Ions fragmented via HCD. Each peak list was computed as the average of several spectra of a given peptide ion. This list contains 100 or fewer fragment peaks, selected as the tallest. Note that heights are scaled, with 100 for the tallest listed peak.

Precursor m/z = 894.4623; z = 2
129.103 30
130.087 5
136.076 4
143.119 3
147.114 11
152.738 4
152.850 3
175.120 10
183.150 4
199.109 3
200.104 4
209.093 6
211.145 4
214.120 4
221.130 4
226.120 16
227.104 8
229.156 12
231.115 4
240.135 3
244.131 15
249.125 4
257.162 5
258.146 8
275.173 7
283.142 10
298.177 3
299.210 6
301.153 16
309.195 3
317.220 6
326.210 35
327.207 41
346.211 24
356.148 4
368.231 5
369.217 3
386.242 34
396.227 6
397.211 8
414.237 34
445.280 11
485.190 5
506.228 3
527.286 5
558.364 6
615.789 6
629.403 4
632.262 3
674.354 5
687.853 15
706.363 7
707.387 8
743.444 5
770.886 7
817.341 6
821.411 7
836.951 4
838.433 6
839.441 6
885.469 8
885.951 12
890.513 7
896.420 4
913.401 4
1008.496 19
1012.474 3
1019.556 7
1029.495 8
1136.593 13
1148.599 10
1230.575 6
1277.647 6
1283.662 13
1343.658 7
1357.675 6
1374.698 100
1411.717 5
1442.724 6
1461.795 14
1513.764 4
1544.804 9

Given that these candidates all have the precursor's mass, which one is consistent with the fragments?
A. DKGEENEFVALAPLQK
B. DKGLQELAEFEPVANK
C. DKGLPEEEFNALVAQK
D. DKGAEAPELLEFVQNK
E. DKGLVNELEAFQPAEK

C, which is DKGLPEEEFNALVAQK. Matched b and y fragment ions: 8 for A, 10 for B, 24 for C, 6 for D and 9 for E.

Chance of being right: 99%
Marked peaks: 147.114: y1, 275.173: y2, 346.211: y3, 445.280: y4, 558.364: y5, 629.403: y6, 743.444: y7, 890.513: y8, 1019.556: y9, 1148.599: y10, 1277.647: y11, 1374.698: y12, 687.853: y12^2, 1544.804: y14, 836.951: y15^2, 244.131: b2, 301.153: b3, 414.237: b4, 1230.575: b11, 615.789: b11^2, 1343.658: b12, 1442.724: b13, 1513.764: b14, 821.411: b15^2, 129.103: y1-H2O, 130.087: y1-NH3, 257.162: y2-H2O, 258.146: y2-NH3, 1357.675: y12-NH3, 226.120: b2-H2O, 227.104: b2-NH3, 283.142: b3-H2O, 396.227: b4-H2O, 397.211: b4-NH3, 386.242: a4, 885.469: prec-H2O^2, 885.951: prec-NH3^2, 183.150: int. LP-CO, 200.104: int. AQ, 211.145: int. LP, 299.210: int. KGL, 356.148: int. PEE, 485.190: int. PEEE, 632.262: int. PEEEF